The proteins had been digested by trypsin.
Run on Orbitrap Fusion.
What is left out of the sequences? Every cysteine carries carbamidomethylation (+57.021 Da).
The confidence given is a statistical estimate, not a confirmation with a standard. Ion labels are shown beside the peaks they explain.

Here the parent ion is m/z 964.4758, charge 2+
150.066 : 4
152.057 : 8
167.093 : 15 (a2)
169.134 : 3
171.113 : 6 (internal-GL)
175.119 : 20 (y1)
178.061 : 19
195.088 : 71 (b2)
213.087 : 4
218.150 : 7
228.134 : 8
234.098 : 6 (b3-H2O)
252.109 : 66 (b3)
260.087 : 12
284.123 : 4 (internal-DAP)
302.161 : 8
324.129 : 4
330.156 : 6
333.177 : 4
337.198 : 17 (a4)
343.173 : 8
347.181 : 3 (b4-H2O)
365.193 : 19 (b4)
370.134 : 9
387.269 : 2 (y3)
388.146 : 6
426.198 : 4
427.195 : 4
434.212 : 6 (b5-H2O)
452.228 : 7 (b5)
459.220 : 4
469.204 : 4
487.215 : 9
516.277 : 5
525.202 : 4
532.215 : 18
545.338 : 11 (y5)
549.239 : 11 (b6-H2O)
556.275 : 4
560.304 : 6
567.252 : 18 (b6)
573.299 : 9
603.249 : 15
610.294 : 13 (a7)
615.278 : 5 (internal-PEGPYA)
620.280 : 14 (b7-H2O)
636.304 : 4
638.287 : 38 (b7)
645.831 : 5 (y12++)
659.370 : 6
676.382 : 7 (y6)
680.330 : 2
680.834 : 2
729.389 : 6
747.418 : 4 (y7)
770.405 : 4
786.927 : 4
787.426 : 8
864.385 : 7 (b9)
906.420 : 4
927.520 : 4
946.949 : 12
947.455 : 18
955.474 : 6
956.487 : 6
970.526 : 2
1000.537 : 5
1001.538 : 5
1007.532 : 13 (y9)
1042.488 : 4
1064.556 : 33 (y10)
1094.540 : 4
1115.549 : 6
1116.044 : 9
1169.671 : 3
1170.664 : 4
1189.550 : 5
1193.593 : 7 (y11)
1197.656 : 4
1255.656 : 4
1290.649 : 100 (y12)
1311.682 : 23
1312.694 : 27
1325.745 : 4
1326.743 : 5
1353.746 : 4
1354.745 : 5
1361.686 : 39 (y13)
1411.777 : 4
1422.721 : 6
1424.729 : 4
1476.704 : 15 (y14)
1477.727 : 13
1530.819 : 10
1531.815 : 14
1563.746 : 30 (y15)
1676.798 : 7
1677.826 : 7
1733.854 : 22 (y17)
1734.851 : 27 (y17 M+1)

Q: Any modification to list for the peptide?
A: Negative.

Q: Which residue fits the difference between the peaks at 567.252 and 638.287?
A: The difference is 71.035, which corresponds to alanine (A), residue mass 71.037.

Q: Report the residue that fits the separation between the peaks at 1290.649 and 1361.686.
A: The gap equals 71.037 and corresponds to alanine (A), which has a residue mass of 71.037.

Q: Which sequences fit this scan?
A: GHGLSDAPEGPYAMGTLVR
Confidence: 90%

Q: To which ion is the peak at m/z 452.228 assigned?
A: m/z 452.228 is b5: the first 5 residues (GHGLS), charge 1+.

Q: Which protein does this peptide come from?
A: 3-oxoadipate enol-lactone hydrolase (catD, Q5LKE7, Ruegeria pomeroyi), residues 57 to 75.

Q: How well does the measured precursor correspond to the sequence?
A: With a calculated m/z of 964.4702, the error comes to +5.8 ppm.

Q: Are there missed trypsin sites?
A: No, none.